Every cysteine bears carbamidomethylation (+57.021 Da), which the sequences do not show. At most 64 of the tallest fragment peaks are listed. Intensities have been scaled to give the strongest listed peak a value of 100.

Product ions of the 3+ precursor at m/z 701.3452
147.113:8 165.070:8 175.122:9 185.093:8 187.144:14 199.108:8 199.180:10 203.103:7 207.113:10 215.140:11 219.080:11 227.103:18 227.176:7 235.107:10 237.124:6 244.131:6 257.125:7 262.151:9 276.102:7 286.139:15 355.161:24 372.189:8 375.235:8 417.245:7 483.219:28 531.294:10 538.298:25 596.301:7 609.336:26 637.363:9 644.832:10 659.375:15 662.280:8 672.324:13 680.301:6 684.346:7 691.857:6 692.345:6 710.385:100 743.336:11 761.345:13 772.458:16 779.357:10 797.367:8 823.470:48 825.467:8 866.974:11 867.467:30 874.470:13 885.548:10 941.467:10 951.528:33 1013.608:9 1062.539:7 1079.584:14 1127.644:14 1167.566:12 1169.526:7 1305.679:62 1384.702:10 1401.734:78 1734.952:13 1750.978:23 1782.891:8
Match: TTTYGSSVPEQQITAYLSR - 0.99
Mods: none; Chemical formula: C91H144N24O33; Theoretical neutral mass: 2101.0328 Da; Error: -9.0 ppm; Observed mass: 2101.014 Da
Fragment annotation: [(175.122, "y1"), (185.093, "b2-18"), (187.144, "IT-28 internal"), (199.108, "PE-28 internal"), (203.103, "b2"), (207.113, "AY-28 internal"), (215.140, "IT internal"), (227.103, "PE internal"), (235.107, "AY internal"), (257.125, "QQ internal"), (262.151, "y2"), (286.139, "b3-18"), (355.161, "PEQ internal"), (375.235, "y3"), (483.219, "PEQQ internal"), (531.294, "y9-18^2+"), (538.298, "y4"), (596.301, "y10-17^2+"), (609.336, "y5"), (644.832, "y11-17^2+"), (710.385, "y6"), (779.357, "b8-18"), (797.367, "b8"), (823.470, "y7"), (941.467, "y17-18^2+"), (951.528, "y8"), (1079.584, "y9"), (1305.679, "y11")]

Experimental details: Material from Arabidopsis thaliana was analysed. Experimental condition: strain: Col-0; material: root; treatment: biotin 150 µM, 1 h; extract: streptavidin pull-down of biotinylated proteins. Proteins were proteolysed with trypsin. MS instrument: Q Exactive HF. Peaks come from MaxQuant's processed lists, in which most multiply charged fragments are given as 1+.